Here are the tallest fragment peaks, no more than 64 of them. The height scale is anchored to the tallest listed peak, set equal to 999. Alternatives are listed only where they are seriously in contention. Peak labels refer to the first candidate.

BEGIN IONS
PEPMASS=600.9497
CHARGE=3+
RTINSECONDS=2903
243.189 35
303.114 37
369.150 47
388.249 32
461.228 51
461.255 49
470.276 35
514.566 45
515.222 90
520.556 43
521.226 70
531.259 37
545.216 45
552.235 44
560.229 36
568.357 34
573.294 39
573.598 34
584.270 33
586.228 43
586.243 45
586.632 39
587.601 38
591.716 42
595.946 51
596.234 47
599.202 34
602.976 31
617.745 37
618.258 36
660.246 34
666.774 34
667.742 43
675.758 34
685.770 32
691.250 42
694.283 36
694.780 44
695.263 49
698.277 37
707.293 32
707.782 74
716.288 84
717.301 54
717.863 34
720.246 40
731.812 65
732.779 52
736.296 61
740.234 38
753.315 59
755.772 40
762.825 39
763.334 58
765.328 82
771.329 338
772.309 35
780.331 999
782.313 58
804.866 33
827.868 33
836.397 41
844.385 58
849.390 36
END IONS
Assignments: y3 (388.249) | y14^3 (520.556) | y10^2 (560.229) | y11^2 (617.745) | b13^2 (707.293) | y13^2 (731.812) | b14-17^2 (762.825) | b14-17^2 isotope (763.334) | b14^2 (771.329) | y14^2 (780.331) | b15^2 (827.868) | y15^2 (844.385)
Suggested sequence: LKPLDDVSSM[+15.9949]SDAQLK with a calcium ion in place of two protons (+37.947 Da); the site is not settled
Estimated probability: 80%
Other candidates: LKP[+15.9949]LDDVSSMSDAQLK + a calcium ion in place of two protons (+37.947 Da) (site open) [5%]
Precursor neutral mass: 1799.827 Da

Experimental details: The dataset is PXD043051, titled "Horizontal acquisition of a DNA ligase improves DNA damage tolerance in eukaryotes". Sample: Adineta vaga. Conditions of this sample: material: whole animal soluble protein extract. For digestion, trypsin was used. The instrument was timsTOF Pro.